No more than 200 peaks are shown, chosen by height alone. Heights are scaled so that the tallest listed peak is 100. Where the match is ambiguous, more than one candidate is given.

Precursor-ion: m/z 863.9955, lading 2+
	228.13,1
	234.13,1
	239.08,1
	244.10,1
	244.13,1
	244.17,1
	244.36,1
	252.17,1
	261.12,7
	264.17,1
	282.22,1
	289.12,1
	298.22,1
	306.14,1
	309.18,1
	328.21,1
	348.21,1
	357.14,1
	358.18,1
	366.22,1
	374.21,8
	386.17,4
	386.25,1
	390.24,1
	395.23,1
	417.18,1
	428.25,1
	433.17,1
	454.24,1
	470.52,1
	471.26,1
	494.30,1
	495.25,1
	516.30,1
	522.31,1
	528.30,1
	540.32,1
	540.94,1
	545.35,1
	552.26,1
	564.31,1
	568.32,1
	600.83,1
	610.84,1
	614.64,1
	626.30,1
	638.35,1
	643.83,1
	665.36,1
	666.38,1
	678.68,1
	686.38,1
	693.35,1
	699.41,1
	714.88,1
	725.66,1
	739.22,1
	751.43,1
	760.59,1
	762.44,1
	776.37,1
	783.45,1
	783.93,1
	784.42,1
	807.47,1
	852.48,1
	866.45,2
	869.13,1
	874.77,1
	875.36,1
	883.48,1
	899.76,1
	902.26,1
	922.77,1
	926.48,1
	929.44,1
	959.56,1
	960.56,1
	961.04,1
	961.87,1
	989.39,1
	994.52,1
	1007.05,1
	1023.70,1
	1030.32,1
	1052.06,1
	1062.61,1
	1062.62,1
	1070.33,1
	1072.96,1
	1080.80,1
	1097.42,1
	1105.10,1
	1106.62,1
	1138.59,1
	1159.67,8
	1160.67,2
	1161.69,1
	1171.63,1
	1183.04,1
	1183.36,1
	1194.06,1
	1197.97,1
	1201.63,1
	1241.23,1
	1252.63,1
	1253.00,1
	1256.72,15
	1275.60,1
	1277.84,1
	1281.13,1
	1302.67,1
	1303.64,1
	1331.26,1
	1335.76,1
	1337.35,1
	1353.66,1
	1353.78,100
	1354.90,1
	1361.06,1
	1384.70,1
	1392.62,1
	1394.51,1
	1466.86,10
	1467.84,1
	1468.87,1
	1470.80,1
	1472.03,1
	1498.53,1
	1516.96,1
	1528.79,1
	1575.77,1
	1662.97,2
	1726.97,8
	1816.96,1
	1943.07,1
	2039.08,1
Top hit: LM[Oxidation]LPPPPLTISGVFTK (prob. 90%)
Chemical formula: C82H135N17O21S; Theoretical neutral mass: 1725.9739 Da; Mass error: +1.5 ppm; Explained intensity: 78%; Bonds covered: 10 of 15; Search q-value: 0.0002; Source protein: DNA ligase 1 (Lig1, P37913); Species: Mus musculus; Neutral mass: 1725.976 Da; Stretches of unproven order: L1-M2, P7-L8, S11-G12, F14-K16
Marked peaks:
| m/z | ion |
|---|---|
| 1353.78 | y13 |
| 1256.72 | y12 |
| 1466.86 | y14 |
| 1726.97 | precursor |
| 1159.67 | y11 |
| 374.21 | b3 |
| 261.12 | b2 |
| 1160.67 | y11+i |
| 568.32 | b5 |
| 1062.62 | y10 |
| 471.26 | b4 |
| 638.35 | y6 |
| 540.32 | a5 |
| 751.43 | y7 |
| 494.30 | y4 |
| 852.48 | y8 |
| 665.36 | b6 |
| 358.18 | internal M[Oxidation]LP |
| 395.23 | y3 |
| 1335.76 | y13-H2O |

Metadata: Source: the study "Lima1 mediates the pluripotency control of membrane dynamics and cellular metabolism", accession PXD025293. Sample from Mus musculus. Experimental condition: treatment: proximity-dependent biotinylation of Lima1 interactors; extract: anti-biotin antibody enrichment of biotinylated peptides. The proteins had been digested by trypsin. The data come from timsTOF Pro. Where isotope peaks gave a fragment's charge, it was converted to its singly charged m/z.